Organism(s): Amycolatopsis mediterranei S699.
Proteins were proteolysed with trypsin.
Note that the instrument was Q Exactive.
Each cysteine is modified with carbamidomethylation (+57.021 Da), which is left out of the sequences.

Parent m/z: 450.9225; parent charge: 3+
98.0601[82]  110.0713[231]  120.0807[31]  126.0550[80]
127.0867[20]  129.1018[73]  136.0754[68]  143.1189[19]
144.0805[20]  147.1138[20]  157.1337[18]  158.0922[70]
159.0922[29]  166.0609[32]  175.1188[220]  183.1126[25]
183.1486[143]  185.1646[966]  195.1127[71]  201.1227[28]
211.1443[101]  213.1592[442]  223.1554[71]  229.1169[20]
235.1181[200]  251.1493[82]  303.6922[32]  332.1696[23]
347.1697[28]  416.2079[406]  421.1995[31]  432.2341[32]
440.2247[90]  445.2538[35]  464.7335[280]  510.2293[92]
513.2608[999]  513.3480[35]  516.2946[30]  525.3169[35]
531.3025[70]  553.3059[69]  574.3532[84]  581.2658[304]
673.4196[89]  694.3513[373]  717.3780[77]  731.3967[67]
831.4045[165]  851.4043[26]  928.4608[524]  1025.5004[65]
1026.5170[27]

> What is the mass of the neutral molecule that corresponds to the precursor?
(m/z − 1.00728) × 3 = 1349.746 Da.

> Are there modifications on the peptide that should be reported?
No modifications to list.

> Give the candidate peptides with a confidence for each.
1. LVIPPHLAYGDR (confidence 99%)

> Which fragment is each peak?
110.0713 [immonium H], 136.0754 [immonium Y], 158.0922 [y1-NH3], 175.1188 [y1], 183.1486 [int. IP-CO], 185.1646 [a2], 195.1127 [int. PP], 211.1443 [int. IP], 213.1592 [b2], 223.1554 [int. HL-CO], 235.1181 [int. PH], 251.1493 [int. HL], 332.1696 [int. PPH], 347.1697 [y3], 416.2079 [y7++], 445.2538 [int. IPPH], 464.7335 [y8++], 510.2293 [y4], 513.2608 [y9++], 516.2946 [int. PPHLA], 581.2658 [y5], 694.3513 [y6], 831.4045 [y7], 928.4608 [y8]

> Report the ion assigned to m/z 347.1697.
m/z 347.1697 represents y3, namely the last 3 residues (GDR), charge 1+.